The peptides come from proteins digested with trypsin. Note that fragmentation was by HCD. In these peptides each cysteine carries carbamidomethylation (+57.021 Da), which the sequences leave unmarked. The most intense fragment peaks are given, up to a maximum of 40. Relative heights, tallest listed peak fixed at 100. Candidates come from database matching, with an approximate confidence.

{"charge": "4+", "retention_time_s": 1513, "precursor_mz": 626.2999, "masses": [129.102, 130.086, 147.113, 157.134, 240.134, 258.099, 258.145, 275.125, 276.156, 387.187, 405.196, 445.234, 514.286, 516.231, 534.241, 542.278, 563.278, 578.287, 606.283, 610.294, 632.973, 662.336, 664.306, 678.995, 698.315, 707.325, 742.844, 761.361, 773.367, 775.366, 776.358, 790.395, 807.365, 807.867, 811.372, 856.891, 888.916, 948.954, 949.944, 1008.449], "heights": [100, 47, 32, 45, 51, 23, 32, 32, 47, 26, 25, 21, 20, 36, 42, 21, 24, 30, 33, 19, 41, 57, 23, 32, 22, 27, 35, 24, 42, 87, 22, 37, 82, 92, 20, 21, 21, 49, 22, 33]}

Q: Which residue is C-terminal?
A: Residue: lysine (K).

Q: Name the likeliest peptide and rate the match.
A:
1. ALM(+15.99)HHPDRHSGASAEVQKEEEK (confidence 0.99)

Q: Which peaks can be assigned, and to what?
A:
m/z 147.11: y1
m/z 276.16: y2
m/z 405.20: y3
m/z 534.24: y4
m/z 662.34: y5
m/z 790.40: y6
m/z 445.23: y7^2
m/z 948.95: y17^2
m/z 632.97: y17^3
m/z 606.28: b5
m/z 707.33: b13^2
m/z 742.84: b14^2
m/z 807.37: b15^2
m/z 129.10: y1-H2O
m/z 130.09: y1-NH3
m/z 258.15: y2-H2O
m/z 387.19: y3-H2O
m/z 516.23: y4-H2O
m/z 698.32: b13-H2O^2
m/z 157.13: a2
m/z 578.29: a5
m/z 275.13: int HH
m/z 807.87: b15^2 iso1

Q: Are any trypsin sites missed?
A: 2 skipped, after R8 and K18.

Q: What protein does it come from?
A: DnaJ homolog subfamily C member 7 (DNAJC7, Q99615), residues 405 to 426.

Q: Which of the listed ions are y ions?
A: y1, y2, y3, y4, y5, y6, y7 and y17.

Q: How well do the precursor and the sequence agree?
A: The mass error is -0.5 ppm, as the calculated m/z is 626.3002.